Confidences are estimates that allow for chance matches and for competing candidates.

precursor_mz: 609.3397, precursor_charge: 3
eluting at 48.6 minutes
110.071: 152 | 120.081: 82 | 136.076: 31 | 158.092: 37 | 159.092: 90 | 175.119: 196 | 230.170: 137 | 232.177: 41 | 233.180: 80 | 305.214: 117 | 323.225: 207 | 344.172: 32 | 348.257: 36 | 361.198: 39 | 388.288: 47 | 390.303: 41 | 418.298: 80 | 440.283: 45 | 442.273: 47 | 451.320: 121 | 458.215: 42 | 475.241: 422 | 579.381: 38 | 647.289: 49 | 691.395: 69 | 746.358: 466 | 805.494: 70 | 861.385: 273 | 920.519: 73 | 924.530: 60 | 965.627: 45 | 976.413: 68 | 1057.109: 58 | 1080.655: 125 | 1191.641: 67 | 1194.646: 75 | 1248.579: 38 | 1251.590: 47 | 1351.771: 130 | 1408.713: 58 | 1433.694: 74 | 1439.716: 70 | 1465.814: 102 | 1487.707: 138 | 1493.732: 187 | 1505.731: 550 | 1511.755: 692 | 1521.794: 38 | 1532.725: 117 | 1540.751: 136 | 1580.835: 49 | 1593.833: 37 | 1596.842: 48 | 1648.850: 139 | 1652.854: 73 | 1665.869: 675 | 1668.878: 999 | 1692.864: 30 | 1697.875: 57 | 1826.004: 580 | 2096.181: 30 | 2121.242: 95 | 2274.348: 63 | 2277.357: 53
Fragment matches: 175.119 y1 +R, 361.198 y2 +W, 475.241 y3 +N, 647.289 y5 +GD, 746.358 y6 +V, 861.385 y7 +D, 976.413 y8 +D, 1408.713 y9 +K[+304.2071], 418.298 b1 +[+304.2071]-I, 965.627 b3 +K[+304.2071]D, 1080.655 b4 +D, 1351.771 b7 +VGD, 1465.814 b8 +N, 158.092 y1-NH3, 344.172 y2-NH3, 458.215 y3-NH3, 390.303 a1, 1826.004 precursor, 159.092 W immonium, 305.214 tag ion
Peptide: [+304.2071]-IK[+304.2071]DDVGDNWR, 0.99
Precursor error: -0.4 ppm
Matched intensity: 33%
Cleavages seen: 8 of 9

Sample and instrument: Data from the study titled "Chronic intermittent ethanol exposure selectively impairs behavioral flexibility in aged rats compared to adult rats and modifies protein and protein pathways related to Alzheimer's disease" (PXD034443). Species: Rattus norvegicus. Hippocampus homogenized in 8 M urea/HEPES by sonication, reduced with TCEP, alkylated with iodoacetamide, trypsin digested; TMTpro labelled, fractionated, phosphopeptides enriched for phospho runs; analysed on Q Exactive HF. Sample details: material: hippocampus; time: aged (70 weeks old at start); tmt mix: ethanol gavage and water gavage rats; fraction: 2. Peptides were generated by digestion with trypsin. Acquisition instrument: Q Exactive HF.